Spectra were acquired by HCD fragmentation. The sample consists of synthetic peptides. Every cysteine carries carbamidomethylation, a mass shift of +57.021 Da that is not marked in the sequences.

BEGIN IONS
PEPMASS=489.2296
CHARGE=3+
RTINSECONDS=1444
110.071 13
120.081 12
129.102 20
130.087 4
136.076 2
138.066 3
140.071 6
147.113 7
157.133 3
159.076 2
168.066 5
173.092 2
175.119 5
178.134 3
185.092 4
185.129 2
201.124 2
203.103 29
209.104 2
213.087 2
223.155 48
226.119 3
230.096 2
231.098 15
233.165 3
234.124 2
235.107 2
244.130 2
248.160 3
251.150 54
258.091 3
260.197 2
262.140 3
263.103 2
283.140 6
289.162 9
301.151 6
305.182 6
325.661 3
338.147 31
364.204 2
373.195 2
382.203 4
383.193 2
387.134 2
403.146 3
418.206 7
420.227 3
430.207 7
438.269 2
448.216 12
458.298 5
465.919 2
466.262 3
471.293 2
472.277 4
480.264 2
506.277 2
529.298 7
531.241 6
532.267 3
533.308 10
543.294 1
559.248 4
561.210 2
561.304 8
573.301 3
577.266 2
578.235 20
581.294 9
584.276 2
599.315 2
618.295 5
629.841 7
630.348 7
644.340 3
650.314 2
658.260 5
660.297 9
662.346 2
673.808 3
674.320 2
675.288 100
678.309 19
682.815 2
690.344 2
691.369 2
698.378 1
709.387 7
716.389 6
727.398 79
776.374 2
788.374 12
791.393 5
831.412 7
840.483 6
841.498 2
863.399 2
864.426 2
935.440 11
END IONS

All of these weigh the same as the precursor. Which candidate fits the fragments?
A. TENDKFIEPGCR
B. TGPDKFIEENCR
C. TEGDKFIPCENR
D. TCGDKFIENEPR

The answer is C, TEGDKFIPCENR.

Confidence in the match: 99%
Peak annotations: 120.081 imm(F); 175.119 y1; 203.103 a2; 213.087 b2-H2O; 231.098 b2; 289.162 y2; 301.151 GDK internal; 338.147 y5(2+); 387.134 PCE internal; 403.146 b4; 418.206 y3; 448.216 GDKF internal; 531.241 b5; 532.267 y8(2+); 561.210 y4-NH3; 578.235 y4; 618.295 y10(2+); 650.314 a6; 658.260 y5-NH3; 660.297 b6-H2O; 673.808 y11-H2O(2+); 675.288 y5; 678.309 b6; 682.815 y11(2+); 788.374 y6; 791.393 b7; 935.440 y7